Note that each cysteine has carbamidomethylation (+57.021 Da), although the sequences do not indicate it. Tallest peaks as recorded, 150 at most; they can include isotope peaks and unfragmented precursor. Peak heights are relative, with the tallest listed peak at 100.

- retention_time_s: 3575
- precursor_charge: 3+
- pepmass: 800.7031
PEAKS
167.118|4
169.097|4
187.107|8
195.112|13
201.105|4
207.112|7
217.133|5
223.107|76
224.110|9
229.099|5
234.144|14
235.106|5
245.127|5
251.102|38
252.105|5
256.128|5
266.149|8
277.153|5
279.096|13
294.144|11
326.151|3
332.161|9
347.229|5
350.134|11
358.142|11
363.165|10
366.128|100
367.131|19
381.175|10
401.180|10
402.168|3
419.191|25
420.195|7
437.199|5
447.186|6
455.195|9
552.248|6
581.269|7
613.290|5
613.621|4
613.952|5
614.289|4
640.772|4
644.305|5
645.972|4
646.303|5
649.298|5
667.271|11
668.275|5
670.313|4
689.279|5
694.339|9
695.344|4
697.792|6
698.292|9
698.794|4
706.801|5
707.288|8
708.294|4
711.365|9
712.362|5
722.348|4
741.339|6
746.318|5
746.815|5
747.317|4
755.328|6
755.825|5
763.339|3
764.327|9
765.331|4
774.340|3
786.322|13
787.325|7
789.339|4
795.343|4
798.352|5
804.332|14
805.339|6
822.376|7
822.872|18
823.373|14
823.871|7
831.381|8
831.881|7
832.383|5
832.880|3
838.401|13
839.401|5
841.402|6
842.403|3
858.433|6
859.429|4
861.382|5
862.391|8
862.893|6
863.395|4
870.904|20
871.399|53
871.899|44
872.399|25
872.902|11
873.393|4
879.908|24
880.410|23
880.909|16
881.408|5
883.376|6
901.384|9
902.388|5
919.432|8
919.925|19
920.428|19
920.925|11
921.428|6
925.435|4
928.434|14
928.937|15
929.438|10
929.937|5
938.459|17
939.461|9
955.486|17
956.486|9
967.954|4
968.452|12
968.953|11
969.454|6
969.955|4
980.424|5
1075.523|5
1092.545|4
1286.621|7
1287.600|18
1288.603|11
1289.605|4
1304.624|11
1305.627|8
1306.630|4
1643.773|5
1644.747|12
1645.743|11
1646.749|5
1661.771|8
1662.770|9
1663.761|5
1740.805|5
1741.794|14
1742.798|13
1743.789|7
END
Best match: unknown
Precursor neutral mass: 2399.087 Da

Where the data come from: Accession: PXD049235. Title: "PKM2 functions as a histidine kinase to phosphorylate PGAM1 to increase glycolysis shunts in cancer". Biological source: Homo sapiens. The study asks how PGAM1 activity is upregulated in tumour cells and shows that PKM2 acts as a histidine kinase that phosphorylates PGAM1 at H11, which requires prior Src-mediated Y119 phosphorylation. PGAM1 immunoprecipitated from A549 cells, SDS-PAGE, in-gel reduction, alkylation and trypsin/chymotrypsin digestion; nano-LC C18 (Easy-nLC 1200) on Q Exactive, positive mode, data-dependent HCD, m/z 300-1800. Sample details: strain: A549; material: cells; extract: PGAM1 immunoprecipitate, in-gel digest. The digestion used trypsin. Tandem mass spectra were obtained on Q Exactive HF by means of HCD fragmentation.